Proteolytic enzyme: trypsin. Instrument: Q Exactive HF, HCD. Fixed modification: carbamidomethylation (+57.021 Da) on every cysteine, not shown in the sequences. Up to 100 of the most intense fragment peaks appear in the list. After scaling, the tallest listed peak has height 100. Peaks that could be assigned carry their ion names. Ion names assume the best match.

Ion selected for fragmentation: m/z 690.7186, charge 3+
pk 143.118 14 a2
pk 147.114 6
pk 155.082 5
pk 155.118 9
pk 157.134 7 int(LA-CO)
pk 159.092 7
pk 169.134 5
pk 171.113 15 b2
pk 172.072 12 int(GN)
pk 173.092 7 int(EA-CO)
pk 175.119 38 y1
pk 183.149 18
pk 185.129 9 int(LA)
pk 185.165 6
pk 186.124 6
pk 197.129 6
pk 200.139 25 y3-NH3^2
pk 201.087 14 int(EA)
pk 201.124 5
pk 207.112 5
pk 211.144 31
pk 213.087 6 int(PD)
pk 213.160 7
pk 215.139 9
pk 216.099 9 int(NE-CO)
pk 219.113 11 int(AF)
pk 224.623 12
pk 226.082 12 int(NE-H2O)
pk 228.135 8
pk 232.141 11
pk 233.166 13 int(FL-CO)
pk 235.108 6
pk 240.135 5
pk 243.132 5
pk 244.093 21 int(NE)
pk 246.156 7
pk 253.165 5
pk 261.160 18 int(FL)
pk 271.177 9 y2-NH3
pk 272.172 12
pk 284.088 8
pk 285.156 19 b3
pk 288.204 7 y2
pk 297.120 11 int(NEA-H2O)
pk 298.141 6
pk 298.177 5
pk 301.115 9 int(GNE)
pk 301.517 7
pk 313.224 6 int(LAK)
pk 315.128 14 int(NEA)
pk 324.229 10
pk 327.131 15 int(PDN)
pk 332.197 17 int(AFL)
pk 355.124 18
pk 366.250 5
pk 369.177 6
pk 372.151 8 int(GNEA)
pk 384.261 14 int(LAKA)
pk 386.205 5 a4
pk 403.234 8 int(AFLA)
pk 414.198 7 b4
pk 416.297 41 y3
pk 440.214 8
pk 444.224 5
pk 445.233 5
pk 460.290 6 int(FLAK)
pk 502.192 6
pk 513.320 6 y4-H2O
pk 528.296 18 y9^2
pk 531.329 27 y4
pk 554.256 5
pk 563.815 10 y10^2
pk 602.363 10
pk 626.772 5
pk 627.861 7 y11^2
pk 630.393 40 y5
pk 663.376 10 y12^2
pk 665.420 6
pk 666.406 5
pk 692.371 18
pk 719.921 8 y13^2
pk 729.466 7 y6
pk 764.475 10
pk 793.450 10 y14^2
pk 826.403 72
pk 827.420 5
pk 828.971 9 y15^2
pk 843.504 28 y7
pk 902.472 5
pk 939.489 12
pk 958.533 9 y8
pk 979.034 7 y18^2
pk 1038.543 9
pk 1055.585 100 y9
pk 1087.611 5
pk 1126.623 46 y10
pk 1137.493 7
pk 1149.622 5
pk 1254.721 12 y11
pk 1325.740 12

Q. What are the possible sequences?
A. {"LGNEAFLAKAPDNVVDKIR": 0.99}

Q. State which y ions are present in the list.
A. y1, y2, y3, y4, y5, y6, y7, y8, y9, y10, y11, y12, y13, y14, y15 and y18.

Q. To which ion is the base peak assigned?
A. At m/z 1055.585: y9, corresponding to the last 9 residues (PDNVVDKIR), charge 1+.